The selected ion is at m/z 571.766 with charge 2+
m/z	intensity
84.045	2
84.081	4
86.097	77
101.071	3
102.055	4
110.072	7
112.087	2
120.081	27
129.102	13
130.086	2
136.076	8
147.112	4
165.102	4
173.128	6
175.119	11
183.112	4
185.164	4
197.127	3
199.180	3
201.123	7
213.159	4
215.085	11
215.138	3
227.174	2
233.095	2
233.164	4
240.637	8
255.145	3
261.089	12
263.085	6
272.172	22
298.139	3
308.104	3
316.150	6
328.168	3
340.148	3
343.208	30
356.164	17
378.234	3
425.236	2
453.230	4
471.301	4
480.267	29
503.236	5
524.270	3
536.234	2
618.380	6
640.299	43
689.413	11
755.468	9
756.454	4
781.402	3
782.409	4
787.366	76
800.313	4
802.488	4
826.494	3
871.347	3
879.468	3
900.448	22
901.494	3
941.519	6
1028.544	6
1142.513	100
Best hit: C[Pyro-carbamidomethyl]VIFC[Carbamidomethyl]HAPR (0.75)
Annotated peaks: 86.097 = imm L/I, 787.366 = y6, 640.299 = y5, 343.208 = y3, 480.267 = y4, 120.081 = imm F, 272.172 = y2, 900.448 = y7, 356.164 = b3, 175.119 = y1, 215.085 = a2, 240.637 = y4++, 110.072 = imm H, 503.236 = b4, 213.159 = internal VI, 185.164 = internal VI-CO, 800.313 = b6, 328.168 = a3, 308.104 = internal FC[Carbamidomethyl], 255.145 = y2-NH3, 112.087 = imm R-NH3

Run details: organism=Arabidopsis thaliana. Experimental condition: strain: Col-0; material: root; treatment: biotin 150 µM, 1 h; extract: streptavidin pull-down of biotinylated proteins. Protein digestion was performed with trypsin. The experiment used Q Exactive HF as its mass spectrometer. The software merged each recognised isotope cluster into one peak at charge 1.